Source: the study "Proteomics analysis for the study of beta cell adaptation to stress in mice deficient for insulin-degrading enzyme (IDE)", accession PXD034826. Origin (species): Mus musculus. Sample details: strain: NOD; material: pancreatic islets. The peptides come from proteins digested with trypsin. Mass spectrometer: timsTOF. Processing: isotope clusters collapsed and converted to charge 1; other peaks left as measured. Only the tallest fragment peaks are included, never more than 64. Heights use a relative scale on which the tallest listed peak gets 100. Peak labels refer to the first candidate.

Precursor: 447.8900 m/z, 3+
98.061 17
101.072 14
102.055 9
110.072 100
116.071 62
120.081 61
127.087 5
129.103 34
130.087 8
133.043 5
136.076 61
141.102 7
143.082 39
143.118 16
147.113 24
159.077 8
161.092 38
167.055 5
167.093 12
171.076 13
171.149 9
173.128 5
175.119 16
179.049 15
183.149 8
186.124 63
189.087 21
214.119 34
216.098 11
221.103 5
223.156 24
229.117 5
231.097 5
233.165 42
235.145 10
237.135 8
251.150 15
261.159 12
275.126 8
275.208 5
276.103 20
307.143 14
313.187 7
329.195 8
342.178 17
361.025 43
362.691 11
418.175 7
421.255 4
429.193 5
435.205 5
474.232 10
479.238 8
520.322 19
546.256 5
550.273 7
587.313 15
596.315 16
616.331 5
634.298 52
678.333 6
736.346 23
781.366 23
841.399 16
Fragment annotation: 342.18 [y3 +HVS], 479.24 [y4 +H], 550.27 [y5 +A], 678.33 [y6 +Q], 841.40 [y7 +Y], 189.09 [b2 +ST], 171.08 [b2-H2O], 161.09 [a2], 313.19 [int NVV], 101.07 [Q immonium], 110.07 [H immonium], 136.08 [Y immonium]
Possible peptides:
#1 STNVVYQAHHVS: 0.90
Molecular formula: C58H88N18O19
Calculated mass: 1340.6473 Da
Error: +0.6 ppm
Cleavage: one end was not made by the enzyme
Order not fixed by the main ion series: S1-T2, N3-V5, H10-S12